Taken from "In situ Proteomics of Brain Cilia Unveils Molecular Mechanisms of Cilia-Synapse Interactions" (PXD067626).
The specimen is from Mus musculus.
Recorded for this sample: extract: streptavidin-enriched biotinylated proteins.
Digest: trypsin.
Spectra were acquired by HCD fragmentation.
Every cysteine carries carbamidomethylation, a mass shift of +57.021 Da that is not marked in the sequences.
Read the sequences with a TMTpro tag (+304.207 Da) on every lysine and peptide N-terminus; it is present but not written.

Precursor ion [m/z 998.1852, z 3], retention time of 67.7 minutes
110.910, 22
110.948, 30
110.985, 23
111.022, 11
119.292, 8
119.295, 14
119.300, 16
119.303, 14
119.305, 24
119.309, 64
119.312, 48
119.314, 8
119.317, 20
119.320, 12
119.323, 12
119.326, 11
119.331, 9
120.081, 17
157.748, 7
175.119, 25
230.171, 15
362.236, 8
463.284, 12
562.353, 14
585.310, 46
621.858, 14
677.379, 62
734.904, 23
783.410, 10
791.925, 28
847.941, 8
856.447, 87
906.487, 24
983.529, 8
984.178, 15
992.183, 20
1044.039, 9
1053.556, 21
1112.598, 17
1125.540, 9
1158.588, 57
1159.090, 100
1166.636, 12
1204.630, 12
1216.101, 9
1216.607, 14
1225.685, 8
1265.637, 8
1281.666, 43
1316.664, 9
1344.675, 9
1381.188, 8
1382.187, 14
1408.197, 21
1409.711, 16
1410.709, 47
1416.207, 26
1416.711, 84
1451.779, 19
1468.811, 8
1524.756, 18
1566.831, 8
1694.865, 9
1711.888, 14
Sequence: GTVDTQFIDENPELFQLRPAQNR
Probability: 0.99
Chemical formula: C125[13C]7H207N35[15N]2O42 | Theoretical neutral mass: 2991.5375 Da | Error: -1.2 ppm | Backbone bonds with an ion: 13 of 22 | Cleavage: one end was not made by the enzyme
Peak identities:
Imm-F	120.081
y1	175.119
b1	362.236
b2	463.284
b3	562.353
y5	585.310
y10^2+	621.858
b4	677.379
y12^2+	734.904
y13-NH3^2+	783.410
y13^2+	791.925
y14-NH3^2+	847.941
y14^2+	856.447
b6	906.487
prec-H2O^3+	992.183
y17^2+	1044.039
b7	1053.556
y9-NH3	1112.598
y19^2+	1158.588
y19^2+ 13C	1159.090
b8	1166.636
b18^2+	1204.630
y20^2+	1216.101
y20^2+ 13C	1216.607
y10-NH3	1225.685
y21^2+	1265.637
b9	1281.666
b22^2+	1409.711
b10	1410.709
y12-NH3	1451.779
y12	1468.811
b11	1524.756
y14-NH3	1694.865
y14	1711.888